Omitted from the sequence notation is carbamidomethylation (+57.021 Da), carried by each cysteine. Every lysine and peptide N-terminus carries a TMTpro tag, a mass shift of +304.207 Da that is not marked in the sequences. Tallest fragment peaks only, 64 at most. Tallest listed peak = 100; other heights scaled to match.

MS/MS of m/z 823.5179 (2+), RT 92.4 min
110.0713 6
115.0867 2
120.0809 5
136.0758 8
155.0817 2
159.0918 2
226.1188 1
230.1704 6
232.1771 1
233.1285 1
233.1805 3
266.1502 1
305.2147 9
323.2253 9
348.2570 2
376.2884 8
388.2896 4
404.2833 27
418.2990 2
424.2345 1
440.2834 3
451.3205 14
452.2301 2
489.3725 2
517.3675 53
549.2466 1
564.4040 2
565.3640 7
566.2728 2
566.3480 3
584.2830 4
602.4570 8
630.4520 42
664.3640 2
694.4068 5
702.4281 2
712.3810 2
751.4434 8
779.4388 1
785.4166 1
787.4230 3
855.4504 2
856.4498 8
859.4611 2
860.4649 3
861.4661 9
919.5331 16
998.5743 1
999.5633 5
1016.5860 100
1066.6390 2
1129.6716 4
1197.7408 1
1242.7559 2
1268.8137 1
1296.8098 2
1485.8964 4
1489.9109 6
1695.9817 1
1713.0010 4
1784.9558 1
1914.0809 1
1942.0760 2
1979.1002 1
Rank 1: VLIPPAWNK [firm]
PTMs: only the fixed ones | Chemical formula: C67[13C]14H130N14[15N]4O17 | Theoretical neutral mass: 1645.0212 Da | Mass error: +0.0 ppm | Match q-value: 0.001 | Measured neutral mass: 1645.021 Da
Matched peaks:
  1016.59 y6
  517.37 b2
  630.45 b3
  404.28 b1
  919.53 y5
  451.32 y1
  305.21 cleaved tag
  751.44 y3
  376.29 a1
  602.46 a3
  565.36 y2
  999.56 y6-NH3
  1129.67 y7
  489.37 a2
  566.27 internal PPAWN
  452.23 internal PPAW
  159.09 imm. W
  1242.76 y8
  266.15 internal PPA

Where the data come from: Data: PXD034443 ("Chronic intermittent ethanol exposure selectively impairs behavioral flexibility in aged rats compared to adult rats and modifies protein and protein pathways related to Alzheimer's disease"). Biological source: Rattus norvegicus. Experimental condition: material: hippocampus; time: young adult (8 weeks old at start); tmt mix: ethanol gavage and water gavage rats; fraction: 1. Proteins were subjected to digestion with trypsin. Recorded on Q Exactive HF.